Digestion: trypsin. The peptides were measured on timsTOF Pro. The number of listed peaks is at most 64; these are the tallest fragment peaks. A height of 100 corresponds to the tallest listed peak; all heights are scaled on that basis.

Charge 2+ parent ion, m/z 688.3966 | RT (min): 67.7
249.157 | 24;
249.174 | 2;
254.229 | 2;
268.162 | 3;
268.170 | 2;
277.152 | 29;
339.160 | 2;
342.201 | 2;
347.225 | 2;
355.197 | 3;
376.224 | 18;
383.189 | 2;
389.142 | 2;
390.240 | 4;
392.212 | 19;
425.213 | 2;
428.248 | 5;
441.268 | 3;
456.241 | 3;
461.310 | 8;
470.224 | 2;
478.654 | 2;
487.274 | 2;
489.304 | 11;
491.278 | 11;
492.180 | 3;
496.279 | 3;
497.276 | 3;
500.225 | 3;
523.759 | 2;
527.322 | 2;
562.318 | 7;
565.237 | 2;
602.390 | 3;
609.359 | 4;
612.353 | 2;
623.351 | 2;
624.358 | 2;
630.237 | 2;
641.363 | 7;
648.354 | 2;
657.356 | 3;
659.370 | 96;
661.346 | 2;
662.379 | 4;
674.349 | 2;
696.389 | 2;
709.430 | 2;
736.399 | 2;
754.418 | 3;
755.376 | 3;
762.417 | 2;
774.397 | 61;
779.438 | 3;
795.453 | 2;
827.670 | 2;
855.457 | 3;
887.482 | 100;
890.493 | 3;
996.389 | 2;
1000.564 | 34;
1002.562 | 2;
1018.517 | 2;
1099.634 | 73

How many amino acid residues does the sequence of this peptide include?
Residues: 13.

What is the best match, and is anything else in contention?
YIVILDPAVSTGK, probability 99%

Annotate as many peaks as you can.
249.157: a2 | 277.152: b2 | 342.201: int. ILD | 355.197: int. PAVS | 376.224: b3 | 383.189: int. DPAV | 392.212: y4 | 441.268: int. VILD | 456.241: int. PAVST | 461.310: a4 | 489.304: b4 | 491.278: y5 | 562.318: y6 | 602.390: b5 | 641.363: y7-H2O | 659.370: y7 | 774.397: y8 | 887.482: y9 | 1000.564: y10 | 1099.634: y11

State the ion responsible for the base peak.
The peak at m/z 887.482 is y9: the last 9 residues (LDPAVSTGK), charge 1+.